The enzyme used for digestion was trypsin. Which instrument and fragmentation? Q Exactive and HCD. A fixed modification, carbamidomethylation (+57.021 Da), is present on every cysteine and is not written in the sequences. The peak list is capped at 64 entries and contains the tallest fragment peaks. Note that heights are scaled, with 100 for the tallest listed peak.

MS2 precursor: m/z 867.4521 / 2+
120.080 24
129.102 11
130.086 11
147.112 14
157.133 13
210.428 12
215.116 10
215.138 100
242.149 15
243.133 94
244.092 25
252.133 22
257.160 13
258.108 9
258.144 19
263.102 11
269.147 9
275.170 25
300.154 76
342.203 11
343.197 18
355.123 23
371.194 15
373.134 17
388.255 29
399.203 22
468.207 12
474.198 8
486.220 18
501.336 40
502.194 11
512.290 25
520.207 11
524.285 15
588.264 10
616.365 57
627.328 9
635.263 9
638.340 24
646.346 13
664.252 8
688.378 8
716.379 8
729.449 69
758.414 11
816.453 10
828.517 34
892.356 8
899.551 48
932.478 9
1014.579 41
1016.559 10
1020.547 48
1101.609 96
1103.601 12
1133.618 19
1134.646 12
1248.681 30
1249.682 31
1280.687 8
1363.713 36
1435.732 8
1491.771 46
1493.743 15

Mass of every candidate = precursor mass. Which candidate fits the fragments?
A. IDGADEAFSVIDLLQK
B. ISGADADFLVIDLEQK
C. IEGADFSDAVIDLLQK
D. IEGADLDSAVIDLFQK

C; IEGADFSDAVIDLLQK. How many b and y ions does each candidate match? 7 for A, 3 for B, 17 for C and 9 for D.

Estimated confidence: firm
Peak annotations: 147.11 y1; 275.17 y2; 388.26 y3; 501.34 y4; 616.37 y5; 729.45 y6; 828.52 y7; 899.55 y8; 1014.58 y9; 1101.61 y10; 1248.68 y11; 1363.71 y12; 1491.77 y14; 243.13 b2; 300.15 b3; 371.19 b4; 486.22 b5; 129.10 y1-H2O; 130.09 y1-NH3; 257.16 y2-H2O; 258.14 y2-NH3; 468.21 b5-H2O; 215.14 a2; 343.20 a4; 242.15 internal LQ; 244.09 internal GAD; 258.11 internal EGA; 263.10 internal DF; 342.20 internal IDL; 373.13 internal EGAD; 120.08 imm F; 1249.68 y11 M+1